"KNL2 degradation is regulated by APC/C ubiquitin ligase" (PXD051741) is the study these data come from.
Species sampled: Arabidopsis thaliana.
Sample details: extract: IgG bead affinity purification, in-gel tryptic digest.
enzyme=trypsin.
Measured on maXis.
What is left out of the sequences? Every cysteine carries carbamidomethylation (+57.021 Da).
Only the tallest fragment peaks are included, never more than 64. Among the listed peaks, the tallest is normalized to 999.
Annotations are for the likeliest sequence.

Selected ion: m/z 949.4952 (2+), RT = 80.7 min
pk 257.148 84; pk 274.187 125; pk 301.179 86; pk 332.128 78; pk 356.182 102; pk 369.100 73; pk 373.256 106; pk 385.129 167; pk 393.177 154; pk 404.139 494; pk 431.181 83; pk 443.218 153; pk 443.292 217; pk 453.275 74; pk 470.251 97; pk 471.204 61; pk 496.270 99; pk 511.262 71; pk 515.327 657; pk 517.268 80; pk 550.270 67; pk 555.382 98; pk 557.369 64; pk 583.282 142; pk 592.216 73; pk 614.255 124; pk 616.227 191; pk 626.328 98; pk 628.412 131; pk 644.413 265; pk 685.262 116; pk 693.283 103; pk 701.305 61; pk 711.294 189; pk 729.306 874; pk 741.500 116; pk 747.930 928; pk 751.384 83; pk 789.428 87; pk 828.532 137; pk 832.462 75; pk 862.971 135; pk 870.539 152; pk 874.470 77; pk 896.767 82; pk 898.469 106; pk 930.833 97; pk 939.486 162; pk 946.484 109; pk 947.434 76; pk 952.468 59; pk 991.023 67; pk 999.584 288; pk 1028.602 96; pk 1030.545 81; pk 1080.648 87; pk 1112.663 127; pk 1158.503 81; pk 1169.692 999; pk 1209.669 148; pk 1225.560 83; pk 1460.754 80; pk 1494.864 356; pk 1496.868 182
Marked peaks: 274.19 (y2), 373.26 (y3), 515.33 (y5), 628.41 (y6), 741.50 (y7), 870.54 (y8), 999.58 (y9), 1112.66 (y10), 1169.69 (y11), 1494.86 (y14), 747.93 (y14^2), 404.14 (b5), 616.23 (b7), 729.31 (b8), 711.29 (b8-H2O), 701.31 (a8)
Putative peptide: SSGGDPDIGLEELLAAVVR
Confidence in the match: 99%
Mass error: -1.8 ppm | Bonds covered: 11 of 18 | Neutral mass: 1896.976 Da | Stretches of unproven order: S1-D5, P6-D7, V18-R19